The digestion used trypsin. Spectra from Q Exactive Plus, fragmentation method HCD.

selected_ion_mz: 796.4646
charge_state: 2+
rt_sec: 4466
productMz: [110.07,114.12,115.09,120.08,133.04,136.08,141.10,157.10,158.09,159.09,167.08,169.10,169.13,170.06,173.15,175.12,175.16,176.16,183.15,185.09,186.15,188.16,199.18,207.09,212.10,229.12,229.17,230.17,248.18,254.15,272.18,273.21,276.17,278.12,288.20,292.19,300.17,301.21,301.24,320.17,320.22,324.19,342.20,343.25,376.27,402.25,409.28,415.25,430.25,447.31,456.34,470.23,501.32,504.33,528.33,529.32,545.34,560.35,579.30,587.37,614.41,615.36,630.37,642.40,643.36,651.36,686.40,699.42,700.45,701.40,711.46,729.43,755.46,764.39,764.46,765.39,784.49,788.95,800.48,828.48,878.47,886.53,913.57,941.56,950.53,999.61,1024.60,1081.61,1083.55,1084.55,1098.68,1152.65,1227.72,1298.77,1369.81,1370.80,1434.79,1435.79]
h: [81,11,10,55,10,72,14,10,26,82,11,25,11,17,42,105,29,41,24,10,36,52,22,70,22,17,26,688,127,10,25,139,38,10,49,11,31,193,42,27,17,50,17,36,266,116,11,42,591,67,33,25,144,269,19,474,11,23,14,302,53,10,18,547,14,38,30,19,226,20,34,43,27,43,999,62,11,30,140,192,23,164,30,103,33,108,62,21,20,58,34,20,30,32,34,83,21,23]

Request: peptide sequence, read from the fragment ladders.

The precursor ion (m/z 796.4646, charge 2+) has a neutral mass of 1590.915 Da.

From a start of water plus a proton (19.018), the y ions read from the C-terminal end:
y1 376.27: +357.25 = K(+229.16)
y2 447.31: +71.04 = A
y3 504.33: +57.02 = G
y4 651.36: +147.03 = M(+15.99)
y6 950.53: +299.17 = a gap consistent with L/I + W
From the end of the y ladder to the whole peptide (MH+): 641.39 = residues left unassigned

The b series goes from the N-terminus, and its starting value is a proton (1.007):
b1 301.21: +300.20 = A with the terminal +229.16
b2 430.25: +129.04 = E
b3 529.32: +99.07 = V
b4 642.40: +113.08 = L/I
b5 828.48: +186.08 = W
b6 941.56: +113.08 = L/I

Sequence matched: [TMT6plex]-AEVLWLM[Oxidation]GAK[TMT6plex] (theoretical mass 1590.921 Da). Telling L from I takes more than these masses.

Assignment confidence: 0.99
Identified fragments: 159.09 W immonium, 229.12 int. EV, 230.17 tag ion, 272.18 int. LW-CO, 273.21 a1, 300.17 int. LW, 301.21 b1, 324.19 int. EVL-H2O, 342.20 int. EVL, 376.27 y1, 402.25 a2, 430.25 b2, 447.31 y2, 501.32 a3, 504.33 y3, 529.32 b3, 587.37 y4-CH4SO, 614.41 a4, 642.40 b4, 651.36 y4, 700.45 y5-CH4SO, 764.46 precursor-CH4SO++, 800.48 a5, 828.48 b5, 886.53 y6-CH4SO, 913.57 a6, 941.56 b6, 950.53 y6, 999.61 y7-CH4SO, 1024.60 b7-CH4SO, 1098.68 y8-CH4SO, 1152.65 b9-CH4SO, 1227.72 y9-CH4SO